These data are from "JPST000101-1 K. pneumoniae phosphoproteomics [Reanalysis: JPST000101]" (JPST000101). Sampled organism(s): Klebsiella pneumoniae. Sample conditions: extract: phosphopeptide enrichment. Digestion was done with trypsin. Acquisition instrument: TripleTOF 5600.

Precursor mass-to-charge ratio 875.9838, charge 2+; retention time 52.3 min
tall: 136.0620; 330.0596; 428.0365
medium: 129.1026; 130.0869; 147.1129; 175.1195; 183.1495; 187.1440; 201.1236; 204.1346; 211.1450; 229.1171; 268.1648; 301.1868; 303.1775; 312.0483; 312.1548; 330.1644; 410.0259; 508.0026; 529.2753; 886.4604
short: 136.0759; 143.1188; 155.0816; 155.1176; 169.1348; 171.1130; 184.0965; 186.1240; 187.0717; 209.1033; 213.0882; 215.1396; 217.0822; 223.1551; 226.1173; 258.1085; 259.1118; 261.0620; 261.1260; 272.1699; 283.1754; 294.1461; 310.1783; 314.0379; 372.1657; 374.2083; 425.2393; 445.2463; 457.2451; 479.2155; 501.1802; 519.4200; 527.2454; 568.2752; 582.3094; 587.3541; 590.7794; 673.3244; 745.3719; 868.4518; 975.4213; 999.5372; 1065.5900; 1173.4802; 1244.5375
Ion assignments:
147.1129,y1
204.1346,y2
301.1868,y3
886.4604,y9
999.5372,y10
171.1130,b2
268.1648,b3
129.1026,y1-H2O
130.0869,y1-NH3
186.1240,y2-H2O
283.1754,y3-H2O
868.4518,y9-H2O
143.1188,a2
136.0759,immonium Y
Best hit: GLPLYAHIAELNGTPGK (0.90)
Modifications: none
Calculated mass: 1749.9414 Da
Precursor error: +6.7 ppm
Explained intensity: 19%
Bond coverage: 7 of 16
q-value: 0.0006
Neutral mass: 1749.953 Da
Residues whose order the peaks leave open: G1-L2, L4-H7, A9-T14